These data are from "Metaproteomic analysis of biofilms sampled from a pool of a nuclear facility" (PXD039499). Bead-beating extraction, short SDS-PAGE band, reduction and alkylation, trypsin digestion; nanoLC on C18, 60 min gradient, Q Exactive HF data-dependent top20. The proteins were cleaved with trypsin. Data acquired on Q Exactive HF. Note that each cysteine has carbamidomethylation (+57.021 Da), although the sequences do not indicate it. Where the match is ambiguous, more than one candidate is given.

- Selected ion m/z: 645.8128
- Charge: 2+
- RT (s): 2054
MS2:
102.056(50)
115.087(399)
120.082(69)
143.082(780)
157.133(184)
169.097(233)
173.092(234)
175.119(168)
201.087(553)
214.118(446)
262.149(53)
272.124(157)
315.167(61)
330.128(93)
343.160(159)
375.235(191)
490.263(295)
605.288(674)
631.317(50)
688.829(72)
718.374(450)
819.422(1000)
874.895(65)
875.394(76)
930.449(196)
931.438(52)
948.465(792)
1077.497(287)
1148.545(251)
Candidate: AAAEETIDDLSR
Conf.: firm, 99%
Other contenders: -
Elemental formula: C52H87N15O23; Mass error: +0.9 ppm; Share of listed intensity explained: 91%; Backbone bonds with an ion: 10 of 11; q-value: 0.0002; Residues whose order the peaks leave open: none
Peaks accounted for: 175.119 (y1+); 262.149 (y2+); 375.235 (y3+); 490.263 (y4+); 605.288 (y5+); 718.374 (y6+); 819.422 (y7+); 948.465 (y8+); 1077.497 (y9+); 1148.545 (y10+); 143.082 (b2+); 214.118 (b3+); 343.160 (b4+); 930.449 (y8-H2O+); 931.438 (y8-NH3+); 115.087 (a2+); 315.167 (a4+); 173.092 (internal AE-CO); 201.087 (internal AE); 272.124 (internal AAE); 330.128 (internal AEE); 102.056 (imm(E))